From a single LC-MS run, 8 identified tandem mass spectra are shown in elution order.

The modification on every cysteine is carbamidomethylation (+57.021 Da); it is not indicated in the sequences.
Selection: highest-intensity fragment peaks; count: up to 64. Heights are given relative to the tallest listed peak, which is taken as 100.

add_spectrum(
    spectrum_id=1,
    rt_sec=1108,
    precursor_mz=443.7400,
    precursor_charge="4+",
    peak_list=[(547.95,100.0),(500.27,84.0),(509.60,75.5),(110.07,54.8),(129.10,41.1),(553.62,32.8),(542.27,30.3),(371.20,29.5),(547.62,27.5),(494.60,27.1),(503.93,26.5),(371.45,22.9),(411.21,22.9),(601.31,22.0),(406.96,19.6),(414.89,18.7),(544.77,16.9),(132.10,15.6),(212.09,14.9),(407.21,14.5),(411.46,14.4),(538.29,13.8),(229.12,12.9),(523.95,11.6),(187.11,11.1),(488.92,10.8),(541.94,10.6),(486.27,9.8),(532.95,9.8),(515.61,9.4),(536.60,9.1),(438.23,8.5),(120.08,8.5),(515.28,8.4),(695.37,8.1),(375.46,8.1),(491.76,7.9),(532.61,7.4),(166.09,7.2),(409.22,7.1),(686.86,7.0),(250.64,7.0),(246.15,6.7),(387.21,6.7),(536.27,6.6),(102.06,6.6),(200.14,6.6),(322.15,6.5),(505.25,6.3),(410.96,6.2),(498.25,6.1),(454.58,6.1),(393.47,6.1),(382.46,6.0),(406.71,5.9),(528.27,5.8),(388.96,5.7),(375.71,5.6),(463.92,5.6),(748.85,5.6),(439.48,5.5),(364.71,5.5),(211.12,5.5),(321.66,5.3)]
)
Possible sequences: {"KGERTRAAESRFHNL": "good, 90%"}
Modified residues: none; Chemical formula: C74H122N28O23; Theoretical neutral mass: 1770.9238 Da; Precursor mass error: +4.0 ppm; Cleavages seen: 6 of 14
Matched peaks:
* 132.10 = y1
* 246.15 = y2
* 387.21 = y6++
* 364.71 = b6++
* 500.27 = b9++
* 414.89 = b11+++
* 695.37 = b12++
* 463.92 = b12+++
* 509.60 = b13+++
* 547.62 = b14+++
* 229.12 = y2-NH3
* 491.76 = b9-NH3++
* 686.86 = b12-NH3++
* 439.48 = prec-NH3++++
* 528.27 = internal SRFH
* 102.06 = imm(E)
* 110.07 = imm(H)
* 120.08 = imm(F)

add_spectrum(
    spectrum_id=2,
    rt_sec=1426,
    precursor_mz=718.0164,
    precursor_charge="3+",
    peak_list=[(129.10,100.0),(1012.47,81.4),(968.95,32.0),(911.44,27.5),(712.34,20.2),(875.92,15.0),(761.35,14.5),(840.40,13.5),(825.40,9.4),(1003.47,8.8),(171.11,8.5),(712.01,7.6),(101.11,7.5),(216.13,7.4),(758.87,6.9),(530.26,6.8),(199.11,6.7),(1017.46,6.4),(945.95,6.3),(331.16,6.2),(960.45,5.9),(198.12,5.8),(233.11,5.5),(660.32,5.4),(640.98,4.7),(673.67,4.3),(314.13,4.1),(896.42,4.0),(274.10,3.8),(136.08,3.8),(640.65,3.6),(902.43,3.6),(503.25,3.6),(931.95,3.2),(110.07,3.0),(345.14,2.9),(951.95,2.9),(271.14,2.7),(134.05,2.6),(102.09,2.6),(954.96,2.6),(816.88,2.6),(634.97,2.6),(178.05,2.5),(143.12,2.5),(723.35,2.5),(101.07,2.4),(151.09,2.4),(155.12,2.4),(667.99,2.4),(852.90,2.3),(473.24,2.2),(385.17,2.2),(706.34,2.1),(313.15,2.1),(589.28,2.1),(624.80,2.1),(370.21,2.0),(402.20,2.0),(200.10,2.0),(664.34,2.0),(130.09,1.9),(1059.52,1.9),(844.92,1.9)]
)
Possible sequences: {"KSDAAYAVSAERREDQAAVD": "firm, 99%"}
Modified residues: none; Chemical formula: C88H142N28O35; Theoretical neutral mass: 2151.0192 Da; Precursor mass error: +3.8 ppm; Cleavages seen: 11 of 19
Matched peaks:
* 134.05 = y1
* 233.11 = y2
* 503.25 = y5
* 1059.52 = y9
* 530.26 = y9++
* 723.35 = y13++
* 758.87 = y14++
* 840.40 = y15++
* 875.92 = y16++
* 911.44 = y17++
* 968.95 = y18++
* 1012.47 = y19++
* 216.13 = b2
* 331.16 = b3
* 402.20 = b4
* 473.24 = b5
* 825.40 = b15++
* 902.43 = y17-H2O++
* 1003.47 = y19-H2O++
* 198.12 = b2-H2O
* 199.11 = b2-NH3
* 313.15 = b3-H2O
* 314.13 = b3-NH3
* 385.17 = b4-NH3
* 816.88 = b15-NH3++
* 951.95 = b18-NH3++
* 101.11 = a1
* 712.01 = prec-H2O+++
* 712.34 = prec-NH3+++
* 143.12 = internal AV-CO
* 171.11 = internal AV
* 200.10 = internal QA
* 271.14 = internal QAA
* 274.10 = internal SDA
* 345.14 = internal SDAA
* 370.21 = internal QAAV
* 101.07 = imm(Q)
* 136.08 = imm(Y)

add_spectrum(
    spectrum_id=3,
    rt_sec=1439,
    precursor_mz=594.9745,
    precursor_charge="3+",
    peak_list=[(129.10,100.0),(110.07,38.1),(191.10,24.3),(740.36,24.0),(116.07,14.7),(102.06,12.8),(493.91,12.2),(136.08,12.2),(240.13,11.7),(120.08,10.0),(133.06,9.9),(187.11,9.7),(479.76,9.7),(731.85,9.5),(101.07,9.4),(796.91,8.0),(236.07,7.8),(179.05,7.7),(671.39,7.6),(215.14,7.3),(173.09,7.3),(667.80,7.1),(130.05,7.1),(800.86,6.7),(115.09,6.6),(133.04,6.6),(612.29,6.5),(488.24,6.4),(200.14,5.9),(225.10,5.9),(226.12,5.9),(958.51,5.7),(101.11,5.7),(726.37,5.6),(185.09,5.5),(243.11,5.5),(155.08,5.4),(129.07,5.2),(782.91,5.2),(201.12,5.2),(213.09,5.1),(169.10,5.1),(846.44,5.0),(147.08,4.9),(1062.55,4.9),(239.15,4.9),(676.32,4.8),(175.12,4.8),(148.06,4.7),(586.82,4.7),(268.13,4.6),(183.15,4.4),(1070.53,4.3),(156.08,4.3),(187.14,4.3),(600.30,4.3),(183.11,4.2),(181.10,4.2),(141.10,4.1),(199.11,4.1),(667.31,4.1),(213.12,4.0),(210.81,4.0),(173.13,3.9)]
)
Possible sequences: {"KQVDELSHQREEITA": "good, 90%"}
Modified residues: none; Chemical formula: C74H123N23O28; Theoretical neutral mass: 1781.8908 Da; Precursor mass error: +6.1 ppm; Cleavages seen: 5 of 14
Matched peaks:
* 191.10 = y2
* 846.44 = y7
* 1070.53 = y9
* 600.30 = b5
* 740.36 = b12++
* 796.91 = b13++
* 173.09 = y2-H2O
* 239.15 = b2-H2O
* 240.13 = b2-NH3
* 731.85 = b12-NH3++
* 101.11 = a1
* 101.07 = imm(Q)
* 102.06 = imm(E)
* 110.07 = imm(H)

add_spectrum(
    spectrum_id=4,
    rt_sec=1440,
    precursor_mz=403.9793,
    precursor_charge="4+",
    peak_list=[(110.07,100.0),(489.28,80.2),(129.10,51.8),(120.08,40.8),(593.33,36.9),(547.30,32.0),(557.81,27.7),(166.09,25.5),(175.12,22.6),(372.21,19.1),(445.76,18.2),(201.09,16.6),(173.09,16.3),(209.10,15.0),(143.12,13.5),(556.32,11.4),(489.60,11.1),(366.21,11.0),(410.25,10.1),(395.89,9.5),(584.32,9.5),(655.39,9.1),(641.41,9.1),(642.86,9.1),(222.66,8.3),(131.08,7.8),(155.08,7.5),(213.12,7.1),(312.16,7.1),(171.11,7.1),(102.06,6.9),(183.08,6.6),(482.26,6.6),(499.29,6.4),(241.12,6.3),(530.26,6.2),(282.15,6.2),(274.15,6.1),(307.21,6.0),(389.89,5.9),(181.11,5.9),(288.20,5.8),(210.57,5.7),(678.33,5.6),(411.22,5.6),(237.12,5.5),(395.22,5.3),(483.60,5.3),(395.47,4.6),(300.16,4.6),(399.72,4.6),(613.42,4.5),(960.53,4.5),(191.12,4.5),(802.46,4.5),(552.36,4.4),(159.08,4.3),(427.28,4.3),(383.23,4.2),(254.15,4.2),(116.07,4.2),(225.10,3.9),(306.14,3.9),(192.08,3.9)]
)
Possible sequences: {"KEAVAHSAFVERLR": "firm, 99%"}
Modified residues: none; Chemical formula: C71H117N23O20; Theoretical neutral mass: 1611.8845 Da; Precursor mass error: +2.2 ppm; Cleavages seen: 9 of 13
Matched peaks:
* 175.12 = y1
* 288.20 = y2
* 222.66 = y3++
* 410.25 = y6++
* 445.76 = y7++
* 489.28 = y8++
* 557.81 = y9++
* 372.21 = y9+++
* 593.33 = y10++
* 395.89 = y10+++
* 642.86 = y11++
* 499.29 = b5
* 427.28 = y3-NH3
* 556.32 = y4-NH3
* 655.39 = y5-NH3
* 802.46 = y6-NH3
* 960.53 = y8-NH3
* 584.32 = y10-H2O++
* 241.12 = b2-NH3
* 312.16 = b3-NH3
* 411.22 = b4-NH3
* 482.26 = b5-NH3
* 399.72 = prec-NH3++++
* 131.08 = internal SA-CO
* 143.12 = internal AV-CO
* 159.08 = internal SA
* 171.11 = internal AV
* 173.09 = internal EA-CO
* 181.11 = internal AH-CO
* 183.08 = internal EA-H2O
* 201.09 = internal EA
* 209.10 = internal AH
* 225.10 = internal HS
* 282.15 = internal EAV-H2O
* 300.16 = internal EAV
* 306.14 = internal SAF
* 102.06 = imm(E)
* 110.07 = imm(H)
* 120.08 = imm(F)

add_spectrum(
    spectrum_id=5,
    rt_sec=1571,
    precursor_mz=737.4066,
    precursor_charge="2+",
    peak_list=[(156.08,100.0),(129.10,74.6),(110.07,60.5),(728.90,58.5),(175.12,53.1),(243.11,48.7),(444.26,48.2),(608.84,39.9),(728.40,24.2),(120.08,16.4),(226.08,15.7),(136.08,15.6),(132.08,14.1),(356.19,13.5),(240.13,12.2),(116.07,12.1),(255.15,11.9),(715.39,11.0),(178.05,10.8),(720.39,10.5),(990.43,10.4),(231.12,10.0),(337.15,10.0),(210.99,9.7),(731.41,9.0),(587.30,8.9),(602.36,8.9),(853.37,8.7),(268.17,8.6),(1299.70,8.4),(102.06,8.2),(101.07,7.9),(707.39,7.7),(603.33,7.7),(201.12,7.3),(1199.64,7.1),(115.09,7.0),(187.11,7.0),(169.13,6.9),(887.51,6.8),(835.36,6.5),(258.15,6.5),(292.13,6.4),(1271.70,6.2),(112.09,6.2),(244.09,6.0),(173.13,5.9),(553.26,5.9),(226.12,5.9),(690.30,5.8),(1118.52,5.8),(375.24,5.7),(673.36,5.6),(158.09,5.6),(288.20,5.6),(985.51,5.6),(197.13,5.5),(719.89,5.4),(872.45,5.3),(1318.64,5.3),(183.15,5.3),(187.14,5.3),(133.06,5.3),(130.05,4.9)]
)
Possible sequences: {"KETLDREVQSLR": "firm, 99%"}
Modified residues: none; Chemical formula: C61H108N20O22; Theoretical neutral mass: 1472.7947 Da; Precursor mass error: +2.7 ppm; Cleavages seen: 8 of 11
Matched peaks:
* 175.12 = y1
* 288.20 = y2
* 375.24 = y3
* 602.36 = y5
* 731.41 = y6
* 887.51 = y7
* 444.26 = y7++
* 608.84 = y10++
* 673.36 = y11++
* 258.15 = b2
* 587.30 = b5
* 872.45 = b7
* 1299.70 = b11
* 158.09 = y1-NH3
* 985.51 = y8-NH3
* 1199.64 = y10-NH3
* 240.13 = b2-H2O
* 1271.70 = a11
* 728.40 = prec-H2O++
* 728.90 = prec-NH3++
* 101.07 = imm(Q)
* 102.06 = imm(E)
* 112.09 = imm(R-NH3)

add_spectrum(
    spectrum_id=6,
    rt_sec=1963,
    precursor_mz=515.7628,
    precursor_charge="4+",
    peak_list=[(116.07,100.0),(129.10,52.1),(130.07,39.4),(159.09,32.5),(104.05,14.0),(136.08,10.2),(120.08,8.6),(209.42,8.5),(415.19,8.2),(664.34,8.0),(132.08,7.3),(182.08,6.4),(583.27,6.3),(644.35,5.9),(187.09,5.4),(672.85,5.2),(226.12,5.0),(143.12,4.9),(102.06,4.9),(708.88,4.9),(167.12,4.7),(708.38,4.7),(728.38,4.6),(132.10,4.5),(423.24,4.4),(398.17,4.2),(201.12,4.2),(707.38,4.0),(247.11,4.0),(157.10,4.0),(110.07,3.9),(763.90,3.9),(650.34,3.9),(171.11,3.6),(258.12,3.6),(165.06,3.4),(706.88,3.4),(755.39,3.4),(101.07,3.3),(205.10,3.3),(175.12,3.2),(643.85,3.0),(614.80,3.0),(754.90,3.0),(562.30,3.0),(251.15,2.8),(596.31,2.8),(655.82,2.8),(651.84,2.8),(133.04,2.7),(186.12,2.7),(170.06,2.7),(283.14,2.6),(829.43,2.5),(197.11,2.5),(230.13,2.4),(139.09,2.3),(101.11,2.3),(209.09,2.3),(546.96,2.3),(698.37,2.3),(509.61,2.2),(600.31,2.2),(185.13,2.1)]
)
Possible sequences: {"KNGDGKLDRDEVKAWTMP": "good, 90%"}
Modified residues: none; Chemical formula: C88H142N26O29S; Theoretical neutral mass: 2059.0157 Da; Precursor mass error: +3.1 ppm; Cleavages seen: 8 of 17; Protein match: Reticulocalbin-3 (BOX15_Mlig024316g1, A0A267GP25); Species: Macrostomum lignano
Matched peaks:
* 116.07 = y1
* 247.11 = y2
* 415.19 = b4
* 600.31 = b6
* 614.80 = b11++
* 664.34 = b12++
* 728.38 = b13++
* 763.90 = b14++
* 509.61 = b14+++
* 226.12 = b2-NH3
* 283.14 = b3-NH3
* 398.17 = b4-NH3
* 655.82 = b12-NH3++
* 754.90 = b14-H2O++
* 755.39 = b14-NH3++
* 101.11 = a1
* 186.12 = internal GK
* 230.13 = internal AW-CO
* 258.12 = internal AW
* 102.06 = imm(E)
* 104.05 = imm(M)
* 159.09 = imm(W)

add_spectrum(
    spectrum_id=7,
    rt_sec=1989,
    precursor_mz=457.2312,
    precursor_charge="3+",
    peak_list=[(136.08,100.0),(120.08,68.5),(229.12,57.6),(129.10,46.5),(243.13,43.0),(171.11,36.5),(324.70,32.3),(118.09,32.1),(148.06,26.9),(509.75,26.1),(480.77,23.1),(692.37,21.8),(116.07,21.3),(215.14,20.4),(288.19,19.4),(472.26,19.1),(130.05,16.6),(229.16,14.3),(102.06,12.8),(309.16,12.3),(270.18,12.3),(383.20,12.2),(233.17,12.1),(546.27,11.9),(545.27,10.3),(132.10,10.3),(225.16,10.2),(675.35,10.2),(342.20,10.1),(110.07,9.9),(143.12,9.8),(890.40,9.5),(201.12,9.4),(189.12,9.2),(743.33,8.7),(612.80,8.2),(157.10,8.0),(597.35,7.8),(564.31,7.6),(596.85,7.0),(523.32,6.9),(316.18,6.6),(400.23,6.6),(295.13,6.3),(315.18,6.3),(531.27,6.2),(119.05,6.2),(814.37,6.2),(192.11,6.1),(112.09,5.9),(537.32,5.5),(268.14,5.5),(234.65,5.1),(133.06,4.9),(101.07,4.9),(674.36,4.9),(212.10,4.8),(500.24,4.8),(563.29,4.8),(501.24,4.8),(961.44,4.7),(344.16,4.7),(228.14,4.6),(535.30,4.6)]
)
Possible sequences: {"KFGADERVDAYV": "good, 90%"}
Modified residues: none; Chemical formula: C61H92N16O20; Theoretical neutral mass: 1368.6674 Da; Precursor mass error: +3.2 ppm; Cleavages seen: 3 of 11
Matched peaks:
* 118.09 = y1
* 509.75 = b9++
* 545.27 = b10++
* 315.18 = b3-H2O
* 501.24 = b5-H2O
* 500.24 = internal DERV
* 102.06 = imm(E)
* 112.09 = imm(R-NH3)
* 120.08 = imm(F)
* 136.08 = imm(Y)

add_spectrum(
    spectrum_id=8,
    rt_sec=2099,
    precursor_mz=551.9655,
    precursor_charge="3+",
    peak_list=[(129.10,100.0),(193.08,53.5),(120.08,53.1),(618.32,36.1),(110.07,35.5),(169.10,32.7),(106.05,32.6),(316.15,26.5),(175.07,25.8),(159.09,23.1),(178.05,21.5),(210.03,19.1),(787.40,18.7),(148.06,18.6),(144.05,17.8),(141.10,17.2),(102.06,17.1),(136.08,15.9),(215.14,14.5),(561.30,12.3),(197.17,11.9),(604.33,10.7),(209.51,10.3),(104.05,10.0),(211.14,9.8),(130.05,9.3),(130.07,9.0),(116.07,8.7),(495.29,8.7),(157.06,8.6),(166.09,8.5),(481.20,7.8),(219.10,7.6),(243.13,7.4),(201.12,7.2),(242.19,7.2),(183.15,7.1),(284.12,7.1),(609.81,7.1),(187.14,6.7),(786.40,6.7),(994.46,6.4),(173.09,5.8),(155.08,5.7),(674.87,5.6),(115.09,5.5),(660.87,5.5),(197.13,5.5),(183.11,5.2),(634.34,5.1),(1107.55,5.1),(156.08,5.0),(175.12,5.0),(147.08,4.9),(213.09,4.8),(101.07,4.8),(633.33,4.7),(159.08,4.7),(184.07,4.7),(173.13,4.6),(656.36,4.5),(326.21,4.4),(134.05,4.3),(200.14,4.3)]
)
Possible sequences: {"KITLVDEHANNLISS": "good, 90%"}
Modified residues: none; Chemical formula: C71H120N20O25; Theoretical neutral mass: 1652.8733 Da; Precursor mass error: +0.8 ppm; Cleavages seen: 6 of 14
Matched peaks:
* 106.05 = y1
* 193.08 = y2
* 242.19 = b2
* 561.30 = b10++
* 618.32 = b11++
* 674.87 = b12++
* 175.07 = y2-H2O
* 326.21 = b3-NH3
* 609.81 = b11-NH3++
* 481.20 = internal VDEH
* 102.06 = imm(E)
* 110.07 = imm(H)

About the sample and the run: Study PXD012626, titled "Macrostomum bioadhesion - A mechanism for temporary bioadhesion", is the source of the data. The sample analysed here came from Macrostomum lignano. Sample details: strain: DV1; material: tail tissue; extract: deglycosylated. Enzyme: Lys-N. Instrument and fragmentation method: Q Exactive, HCD.